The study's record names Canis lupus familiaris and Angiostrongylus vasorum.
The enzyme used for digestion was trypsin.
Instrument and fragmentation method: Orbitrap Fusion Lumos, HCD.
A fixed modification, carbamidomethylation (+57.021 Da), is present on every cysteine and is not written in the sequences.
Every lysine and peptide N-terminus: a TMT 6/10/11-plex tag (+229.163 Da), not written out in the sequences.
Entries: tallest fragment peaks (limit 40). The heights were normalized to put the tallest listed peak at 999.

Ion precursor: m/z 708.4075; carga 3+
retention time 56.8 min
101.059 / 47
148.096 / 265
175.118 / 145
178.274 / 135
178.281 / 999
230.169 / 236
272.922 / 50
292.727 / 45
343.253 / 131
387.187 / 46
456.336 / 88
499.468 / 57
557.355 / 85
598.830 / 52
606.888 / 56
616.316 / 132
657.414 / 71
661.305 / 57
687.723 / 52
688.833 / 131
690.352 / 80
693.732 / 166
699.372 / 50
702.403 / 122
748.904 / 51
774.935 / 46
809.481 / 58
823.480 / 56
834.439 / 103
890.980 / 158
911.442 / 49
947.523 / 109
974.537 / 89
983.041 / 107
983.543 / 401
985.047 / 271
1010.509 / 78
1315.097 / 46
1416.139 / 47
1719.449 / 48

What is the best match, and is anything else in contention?
1. LIGNEKVTSGSTTTTR - 99%

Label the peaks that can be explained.
175.118: y1+
911.442: y9+
1010.509: y10+
748.904: y12++
834.439: y14++
890.980: y15++
343.253: b1+
456.336: b2+
557.355: b6++
606.888: b7++
657.414: b8++
823.480: b12++
702.403: parent-H2O+++
230.169: whole tag

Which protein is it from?
Fibrinogen A-alpha-chain (Q28243, Canis lupus), residues 300 to 315 (shared; other genes: 1).

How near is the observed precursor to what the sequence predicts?
Theoretical m/z = 708.4073, thus error = +0.3 ppm.

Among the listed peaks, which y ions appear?
y1, y9, y10, y12, y14 and y15.

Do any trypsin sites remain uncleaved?
Number missed: 1, directly after K6.